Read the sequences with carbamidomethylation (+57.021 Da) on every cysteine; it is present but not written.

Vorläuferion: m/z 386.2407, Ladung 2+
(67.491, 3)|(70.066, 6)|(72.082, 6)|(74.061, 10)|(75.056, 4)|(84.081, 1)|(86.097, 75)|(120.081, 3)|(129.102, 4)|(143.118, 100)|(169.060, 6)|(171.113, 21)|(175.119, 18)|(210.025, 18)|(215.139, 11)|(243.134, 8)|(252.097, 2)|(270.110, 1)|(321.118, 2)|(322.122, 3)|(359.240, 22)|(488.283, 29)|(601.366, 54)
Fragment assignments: {"175.119": "y(1) +R", "359.240": "y(3) +LA", "488.283": "y(4) +E", "601.366": "y(5) +L", "171.113": "b(2) +GI", "143.118": "a(2)", "215.139": "int LE-CO", "243.134": "int LE", "86.097": "Imm-L/I"}
Top hit: GILELAR (confidence 80%); or GLLEIAR (confidence 10%)

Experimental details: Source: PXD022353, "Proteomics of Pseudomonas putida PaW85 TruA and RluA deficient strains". The specimen is from Pseudomonas putida KT2440. Protease: trypsin. Note that the instrument was LTQ Orbitrap XL.